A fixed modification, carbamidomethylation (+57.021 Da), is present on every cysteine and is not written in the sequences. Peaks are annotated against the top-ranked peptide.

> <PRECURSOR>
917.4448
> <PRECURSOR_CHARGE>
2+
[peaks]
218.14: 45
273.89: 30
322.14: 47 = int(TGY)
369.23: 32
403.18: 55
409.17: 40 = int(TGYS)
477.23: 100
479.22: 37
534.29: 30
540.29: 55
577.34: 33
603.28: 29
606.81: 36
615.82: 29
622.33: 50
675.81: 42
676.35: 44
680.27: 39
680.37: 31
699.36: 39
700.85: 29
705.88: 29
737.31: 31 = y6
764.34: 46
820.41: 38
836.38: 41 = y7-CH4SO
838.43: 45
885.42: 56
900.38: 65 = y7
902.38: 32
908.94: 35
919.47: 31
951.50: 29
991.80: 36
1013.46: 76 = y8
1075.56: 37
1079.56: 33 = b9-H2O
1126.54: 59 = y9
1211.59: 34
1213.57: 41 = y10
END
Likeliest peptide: LWTGYSLLYM[Oxidation]EGQEK 0.90
Molecular formula: C84H124N18O26S
Theoretical neutral mass: 1832.8655 Da
Matched intensity: 26%
Protein: Collagen alpha-4(IV) chain (Col4a4, Q9QZR9)
Protein positions: 1479-1493
Taxon: Mus musculus
Precursor neutral mass: 1832.875 Da
Stretches of unproven order: L1-Y5, M10-K15

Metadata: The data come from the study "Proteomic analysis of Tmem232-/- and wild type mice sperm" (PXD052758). The sample analysed here came from Mus musculus. Sample conditions: material: sperm from caudal epididymis; time: 8 weeks old; multiplexed genotypes: Tmem232 knockout and wild type. Proteolytic enzyme: trypsin. Data acquired on timsTOF Pro. Note that fragments of known charge are reported as if singly charged.